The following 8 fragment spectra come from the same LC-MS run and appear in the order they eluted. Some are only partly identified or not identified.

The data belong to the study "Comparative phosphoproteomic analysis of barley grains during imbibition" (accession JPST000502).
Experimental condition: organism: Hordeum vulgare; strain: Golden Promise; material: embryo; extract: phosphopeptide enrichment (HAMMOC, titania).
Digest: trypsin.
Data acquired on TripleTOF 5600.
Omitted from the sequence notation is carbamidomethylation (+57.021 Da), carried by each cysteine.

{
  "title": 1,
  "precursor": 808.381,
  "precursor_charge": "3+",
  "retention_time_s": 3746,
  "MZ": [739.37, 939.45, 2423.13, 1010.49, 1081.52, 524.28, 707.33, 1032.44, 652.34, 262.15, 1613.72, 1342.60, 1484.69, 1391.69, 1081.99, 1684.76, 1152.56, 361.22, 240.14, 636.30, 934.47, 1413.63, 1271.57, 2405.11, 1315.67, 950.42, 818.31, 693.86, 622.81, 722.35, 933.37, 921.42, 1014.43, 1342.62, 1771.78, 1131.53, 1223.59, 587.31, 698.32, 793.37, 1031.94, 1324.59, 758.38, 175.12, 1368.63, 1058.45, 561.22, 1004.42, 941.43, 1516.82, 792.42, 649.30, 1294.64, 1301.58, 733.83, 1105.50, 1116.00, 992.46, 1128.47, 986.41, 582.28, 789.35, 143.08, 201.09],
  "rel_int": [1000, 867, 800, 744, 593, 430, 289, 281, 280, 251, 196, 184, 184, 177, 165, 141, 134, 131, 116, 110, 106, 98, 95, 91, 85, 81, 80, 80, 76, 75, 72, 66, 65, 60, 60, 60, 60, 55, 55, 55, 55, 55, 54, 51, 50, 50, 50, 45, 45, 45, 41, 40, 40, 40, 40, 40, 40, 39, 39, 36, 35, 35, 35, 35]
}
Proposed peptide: LTSES(ph)PTHVPAAAAAEASQYVSR (0.65) or LTS(ph)ESPTHVPAAAAAEASQYVSR (0.15) or LT(ph)SESPTHVPAAAAAEASQYVSR (0.10)
Precursor neutral mass: 2422.121 Da
Peaks accounted for under the best match: 143.08 [int AA] | 175.12 [y1] | 201.09 [int AE] | 262.15 [y2] | 361.22 [y3] | 524.28 [y4] | 587.31 [b12-H3PO4^2+] | 622.81 [b13-H3PO4^2+] | 636.30 [b12^2+] | 652.34 [y5] | 693.86 [b15-H3PO4^2+] | 698.32 [b14-H2O^2+] | 707.33 [b14^2+] | 722.35 [y6-NH3] | 733.83 [b15-H2O^2+] | 739.37 [y6] | 758.38 [b16-H3PO4^2+] | 921.42 [y8-H2O] | 933.37 [b8] | 934.47 [b9-H3PO4] | 939.45 [y8] | 941.43 [b19-H2O^2+] | 950.42 [b19^2+] | 992.46 [y9-H2O] | 1010.49 [y9] | 1014.43 [b9-H2O] | 1031.94 [b20^2+] | 1032.44 [b9] | 1081.52 [y10] | 1116.00 [b22-H2O^2+] | 1152.56 [y11] | 1223.59 [y12] | 1271.57 [b12] | 1294.64 [y13] | 1315.67 [b14-H3PO4] | 1324.59 [b13-H2O] | 1342.60 [b13] | 1391.69 [y14] | 1413.63 [b14] | 1484.69 [b15] | 1613.72 [b16] | 1684.76 [b17] | 1771.78 [b18] | 2423.13 [parent]

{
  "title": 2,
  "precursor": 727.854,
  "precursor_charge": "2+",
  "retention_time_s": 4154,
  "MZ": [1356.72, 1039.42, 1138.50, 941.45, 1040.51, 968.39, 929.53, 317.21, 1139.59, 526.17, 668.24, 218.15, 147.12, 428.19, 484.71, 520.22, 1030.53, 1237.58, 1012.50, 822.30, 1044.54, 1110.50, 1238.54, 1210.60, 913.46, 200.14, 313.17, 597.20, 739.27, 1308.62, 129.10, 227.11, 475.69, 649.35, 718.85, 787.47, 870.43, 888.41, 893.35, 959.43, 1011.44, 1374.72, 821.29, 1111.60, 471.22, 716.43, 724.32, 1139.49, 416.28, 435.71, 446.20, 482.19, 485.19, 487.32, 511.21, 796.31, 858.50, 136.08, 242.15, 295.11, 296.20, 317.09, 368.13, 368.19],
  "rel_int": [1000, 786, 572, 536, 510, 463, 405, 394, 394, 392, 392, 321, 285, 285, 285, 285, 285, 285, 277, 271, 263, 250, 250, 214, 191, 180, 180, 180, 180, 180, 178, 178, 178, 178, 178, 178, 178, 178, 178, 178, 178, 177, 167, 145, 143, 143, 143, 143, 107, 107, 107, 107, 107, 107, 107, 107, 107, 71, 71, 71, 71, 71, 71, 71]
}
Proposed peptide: SRS(ph)DAAATAGAVVAK (0.95)
Formula: C56H100N19O24P; Precursor neutral mass: 1453.693 Da
Peaks accounted for: 129.10 [y1-H2O] | 218.15 [y2] | 227.11 [b2-NH3] | 313.17 [b3-H3PO4] | 317.21 [y3] | 416.28 [y4] | 428.19 [b4-H3PO4] | 435.71 [b10-H3PO4^2+] | 471.22 [b11-H3PO4^2+] | 475.69 [b10-H2O^2+] | 487.32 [y5] | 511.21 [b11-H2O^2+] | 520.22 [b11^2+] | 526.17 [b4] | 597.20 [b5] | 668.24 [b6] | 716.43 [y8] | 718.85 [parent-H2O^2+] | 739.27 [b7] | 787.47 [y9] | 822.30 [b8-H2O] | 858.50 [y10] | 893.35 [b9-H2O] | 929.53 [y11] | 941.45 [b11-H3PO4] | 968.39 [b10] | 1039.42 [b11] | 1040.51 [b12-H3PO4] | 1110.50 [a12] | 1138.50 [b12] | 1139.59 [b13-H3PO4] | 1210.60 [b14-H3PO4] | 1237.58 [b13] | 1308.62 [b14]

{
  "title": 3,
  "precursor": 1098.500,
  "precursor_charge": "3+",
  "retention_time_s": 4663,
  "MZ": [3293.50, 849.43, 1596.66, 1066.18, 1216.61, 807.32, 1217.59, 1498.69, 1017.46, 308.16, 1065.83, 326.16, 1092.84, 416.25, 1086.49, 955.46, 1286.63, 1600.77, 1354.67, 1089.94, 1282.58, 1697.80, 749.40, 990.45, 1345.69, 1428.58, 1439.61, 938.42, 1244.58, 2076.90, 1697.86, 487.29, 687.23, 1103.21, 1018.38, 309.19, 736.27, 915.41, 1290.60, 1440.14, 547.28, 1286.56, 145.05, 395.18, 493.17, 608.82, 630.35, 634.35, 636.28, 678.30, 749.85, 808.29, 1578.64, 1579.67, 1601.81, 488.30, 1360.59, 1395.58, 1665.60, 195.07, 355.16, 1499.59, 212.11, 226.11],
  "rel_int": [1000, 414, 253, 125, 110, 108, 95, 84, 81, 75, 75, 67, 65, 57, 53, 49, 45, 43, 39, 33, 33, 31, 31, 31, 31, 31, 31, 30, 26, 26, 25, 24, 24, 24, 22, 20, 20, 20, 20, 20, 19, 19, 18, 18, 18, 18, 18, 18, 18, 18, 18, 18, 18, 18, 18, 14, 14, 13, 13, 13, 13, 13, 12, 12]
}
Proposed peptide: APHNEEEPISLS(ph)PDPPGTEPEQIDFAPATK (0.85)
Formula: C141H214N35O54P; Precursor neutral mass: 3292.478 Da
Peaks accounted for: 416.25 [y4] | 487.29 [y5] | 493.17 [int LS(ph)PD] | 608.82 [y11^2+] | 634.35 [y6] | 678.30 [b6] | 749.85 [b14-H3PO4^2+] | 807.32 [b7] | 849.43 [y16^2+] | 915.41 [b17-H2O^2+] | 955.46 [y18^2+] | 990.45 [b19-H3PO4^2+] | 1017.46 [b9] | 1065.83 [parent-H3PO4^3+] | 1086.49 [b10-H2O] | 1092.84 [parent-NH3^3+] | 1216.61 [y11] | 1217.59 [b11] | 1345.69 [y12] | 1395.58 [b25-NH3^2+] | 1439.61 [b26^2+] | 1498.69 [b14-H3PO4] | 1578.64 [b14-H2O] | 1596.66 [b14] | 1600.77 [y15] | 1697.86 [y16] | 2076.90 [y19] | 3293.50 [parent]

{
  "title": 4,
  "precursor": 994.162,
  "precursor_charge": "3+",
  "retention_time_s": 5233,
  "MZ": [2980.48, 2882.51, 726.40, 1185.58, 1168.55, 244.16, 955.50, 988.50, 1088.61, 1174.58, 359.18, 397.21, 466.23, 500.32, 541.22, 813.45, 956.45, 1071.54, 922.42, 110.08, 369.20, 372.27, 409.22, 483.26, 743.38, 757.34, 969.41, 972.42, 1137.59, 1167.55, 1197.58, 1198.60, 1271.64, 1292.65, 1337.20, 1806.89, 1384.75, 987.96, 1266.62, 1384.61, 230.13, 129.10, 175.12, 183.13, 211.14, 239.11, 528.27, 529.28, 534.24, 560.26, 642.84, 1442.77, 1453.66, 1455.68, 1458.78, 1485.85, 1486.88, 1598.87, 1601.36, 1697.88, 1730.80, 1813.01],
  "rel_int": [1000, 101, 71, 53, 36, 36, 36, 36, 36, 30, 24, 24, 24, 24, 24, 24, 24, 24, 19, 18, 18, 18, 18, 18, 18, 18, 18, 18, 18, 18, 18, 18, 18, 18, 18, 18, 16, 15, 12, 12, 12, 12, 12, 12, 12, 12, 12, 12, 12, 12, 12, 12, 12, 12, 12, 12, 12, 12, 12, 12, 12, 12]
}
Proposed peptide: LPADYFPDRVPITIVDTSS(ph)SPEQKPK (0.40) or LPADYFPDRVPITIVDTS(ph)SSPEQKPK (0.30) or LPADYFPDRVPITIVDT(ph)SSSPEQKPK (0.10) or LPADYFPDRVPITIVDTSSS(ph)PEQKPK (0.05)
Precursor neutral mass: 2979.464 Da
Peaks accounted for under the best match: 129.10 [y1-H2O] | 211.14 [b2] | 397.21 [b4] | 500.32 [y4] | 534.24 [y9^2+] | 560.26 [b5] | 642.84 [y12-H3PO4^2+] | 743.38 [b13^2+] | 813.45 [y7] | 988.50 [parent-NH3^3+] | 1137.59 [y20^2+] | 1167.55 [b21-H2O^2+] | 1174.58 [b10] | 1185.58 [y11-H3PO4] | 1271.64 [b11] | 1292.65 [y22^2+] | 1598.87 [b14] | 1806.89 [y16] | 2980.48 [parent]

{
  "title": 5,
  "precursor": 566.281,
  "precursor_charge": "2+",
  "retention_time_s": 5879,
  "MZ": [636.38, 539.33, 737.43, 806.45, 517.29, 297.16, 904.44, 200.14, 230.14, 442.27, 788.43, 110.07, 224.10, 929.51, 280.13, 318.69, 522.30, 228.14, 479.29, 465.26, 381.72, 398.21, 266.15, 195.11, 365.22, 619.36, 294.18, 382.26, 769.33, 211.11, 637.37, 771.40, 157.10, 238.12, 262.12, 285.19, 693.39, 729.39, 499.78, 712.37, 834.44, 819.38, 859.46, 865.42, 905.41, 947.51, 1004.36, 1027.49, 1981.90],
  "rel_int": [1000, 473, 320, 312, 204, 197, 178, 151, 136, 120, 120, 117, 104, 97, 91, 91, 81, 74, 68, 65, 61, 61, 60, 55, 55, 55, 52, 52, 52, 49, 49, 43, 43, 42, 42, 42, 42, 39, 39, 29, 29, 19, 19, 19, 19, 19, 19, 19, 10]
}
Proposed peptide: NLS(ph)TPPPVAR (0.99)
Formula: C46H79N14O17P; Precursor neutral mass: 1130.547 Da
Peaks accounted for: 195.11 [int PP] | 200.14 [a2] | 211.11 [b2-NH3] | 228.14 [b2] | 294.18 [int PPV] | 297.16 [b3-H3PO4] | 318.69 [y6^2+] | 398.21 [b4-H3PO4] | 442.27 [y4] | 517.29 [parent-H3PO4^2+] | 522.30 [y5-NH3] | 539.33 [y5] | 619.36 [y6-NH3] | 636.38 [y6] | 737.43 [y7] | 769.33 [b7-H2O] | 788.43 [b8-H3PO4] | 806.45 [y8-H3PO4] | 859.46 [b9-H3PO4]

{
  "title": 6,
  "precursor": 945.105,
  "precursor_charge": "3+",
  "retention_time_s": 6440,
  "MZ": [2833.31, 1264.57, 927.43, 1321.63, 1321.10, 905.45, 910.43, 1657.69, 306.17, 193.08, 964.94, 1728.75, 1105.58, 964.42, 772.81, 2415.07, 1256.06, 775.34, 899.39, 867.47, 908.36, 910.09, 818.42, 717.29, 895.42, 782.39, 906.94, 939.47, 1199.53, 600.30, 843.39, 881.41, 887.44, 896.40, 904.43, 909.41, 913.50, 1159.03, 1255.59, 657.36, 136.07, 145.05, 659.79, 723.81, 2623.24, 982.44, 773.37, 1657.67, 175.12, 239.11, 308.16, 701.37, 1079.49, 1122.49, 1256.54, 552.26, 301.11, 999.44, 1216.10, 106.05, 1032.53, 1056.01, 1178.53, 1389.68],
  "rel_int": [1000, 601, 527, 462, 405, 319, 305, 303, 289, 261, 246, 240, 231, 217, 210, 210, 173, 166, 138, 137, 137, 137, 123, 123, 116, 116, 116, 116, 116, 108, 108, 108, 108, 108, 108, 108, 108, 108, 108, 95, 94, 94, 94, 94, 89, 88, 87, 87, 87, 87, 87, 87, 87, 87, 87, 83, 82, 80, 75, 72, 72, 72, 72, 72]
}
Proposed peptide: SAQQHTNQS(ph)PEQQLASLSLNDGLISS (0.80) or SAQQHT(ph)NQSPEQQLASLSLNDGLISS (0.05)
Precursor neutral mass: 2832.293 Da
Peaks accounted for under the best match: 106.05 [y1] | 193.08 [y2] | 306.17 [y3] | 552.26 [b5] | 659.79 [b12-H3PO4^2+] | 723.81 [b13-H3PO4^2+] | 772.81 [b13^2+] | 818.42 [y8] | 887.44 [y9-H2O] | 899.39 [b16-H2O^2+] | 905.45 [y9] | 964.42 [b9-H3PO4] | 964.94 [b17^2+] | 999.44 [b18-H2O^2+] | 1105.58 [y11] | 1159.03 [b22-H3PO4^2+] | 1199.53 [b22-NH3^2+] | 1255.59 [b23-H2O^2+] | 1256.06 [b23-NH3^2+] | 1264.57 [b23^2+] | 1321.10 [b24^2+] | 1657.69 [b14] | 1728.75 [b15] | 2415.07 [b22] | 2623.24 [b24-H2O] | 2833.31 [parent]

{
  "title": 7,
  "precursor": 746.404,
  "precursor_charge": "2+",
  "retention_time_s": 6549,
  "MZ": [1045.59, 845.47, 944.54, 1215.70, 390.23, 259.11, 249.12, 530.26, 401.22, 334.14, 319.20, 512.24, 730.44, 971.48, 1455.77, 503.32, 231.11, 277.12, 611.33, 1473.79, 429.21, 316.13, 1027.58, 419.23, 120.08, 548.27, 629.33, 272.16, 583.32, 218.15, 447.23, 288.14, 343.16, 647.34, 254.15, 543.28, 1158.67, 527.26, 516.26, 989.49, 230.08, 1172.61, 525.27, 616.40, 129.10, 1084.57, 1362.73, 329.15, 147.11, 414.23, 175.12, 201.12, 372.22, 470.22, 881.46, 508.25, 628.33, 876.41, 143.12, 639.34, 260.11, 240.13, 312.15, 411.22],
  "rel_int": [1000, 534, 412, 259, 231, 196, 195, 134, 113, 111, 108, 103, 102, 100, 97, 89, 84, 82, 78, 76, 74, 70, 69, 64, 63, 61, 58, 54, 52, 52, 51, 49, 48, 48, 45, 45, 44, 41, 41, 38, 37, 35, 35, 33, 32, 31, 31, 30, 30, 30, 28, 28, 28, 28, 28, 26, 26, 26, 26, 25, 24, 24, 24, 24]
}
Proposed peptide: EFGLTVDNLIATAK (0.99)
Formula: C67H110N16O22; Precursor neutral mass: 1490.793 Da
Peaks accounted for: 120.08 [imm. F] | 129.10 [y1-H2O] | 147.11 [y1] | 201.12 [y2-NH3] | 218.15 [y2] | 230.08 [int DN] | 249.12 [a2] | 259.11 [b2-H2O] | 277.12 [b2] | 316.13 [b3-H2O] | 319.20 [y3] | 334.14 [b3] | 343.16 [int DNL] | 372.22 [y4-H2O] | 390.23 [y4] | 414.23 [y8-H2O^2+] | 419.23 [a4] | 429.21 [b4-H2O] | 447.23 [b4] | 503.32 [y5] | 530.26 [b5-H2O] | 548.27 [b5] | 616.40 [y6] | 629.33 [b6-H2O] | 647.34 [b6] | 730.44 [y7] | 845.47 [y8] | 876.41 [b8] | 944.54 [y9] | 971.48 [b9-H2O] | 989.49 [b9] | 1027.58 [y10-H2O] | 1045.59 [y10] | 1084.57 [b10-H2O] | 1158.67 [y11] | 1215.70 [y12]

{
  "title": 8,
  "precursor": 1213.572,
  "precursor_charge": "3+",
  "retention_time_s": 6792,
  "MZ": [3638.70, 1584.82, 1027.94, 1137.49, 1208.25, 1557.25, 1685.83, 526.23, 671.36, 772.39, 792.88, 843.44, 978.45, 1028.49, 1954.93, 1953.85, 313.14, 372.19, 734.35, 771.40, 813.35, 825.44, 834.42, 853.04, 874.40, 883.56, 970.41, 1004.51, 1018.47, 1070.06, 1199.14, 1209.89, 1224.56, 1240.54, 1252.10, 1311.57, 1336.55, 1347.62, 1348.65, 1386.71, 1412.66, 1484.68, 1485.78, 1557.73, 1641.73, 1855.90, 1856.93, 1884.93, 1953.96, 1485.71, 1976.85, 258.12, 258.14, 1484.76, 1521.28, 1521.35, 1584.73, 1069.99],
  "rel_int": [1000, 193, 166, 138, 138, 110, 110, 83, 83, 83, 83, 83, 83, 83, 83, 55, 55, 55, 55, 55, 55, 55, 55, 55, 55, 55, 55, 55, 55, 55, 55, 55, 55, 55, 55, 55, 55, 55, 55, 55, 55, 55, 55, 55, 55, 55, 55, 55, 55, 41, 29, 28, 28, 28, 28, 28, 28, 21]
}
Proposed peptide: KPTNSAATSSPEQSVVTPTNSAATSSPEQSAVT(ph)PTK (0.70) or KPTNSAATSSPEQSVVTPTNSAATSSPEQSAVTPT(ph)K (0.15)
Precursor neutral mass: 3637.694 Da
Peaks accounted for under the best match: 258.14 [int SAV] | 526.23 [y4] | 734.35 [b15-H2O^2+] | 771.40 [b8] | 772.39 [y16-H3PO4^2+] | 792.88 [b16^2+] | 834.42 [b17-H2O^2+] | 1224.56 [y11] | 1311.57 [y12] | 1347.62 [y26^2+] | 1485.71 [b15] | 1557.25 [b32^2+] | 1641.73 [y16] | 1685.83 [b17] | 1855.90 [y19-H3PO4] | 1953.85 [y19] | 3638.70 [parent]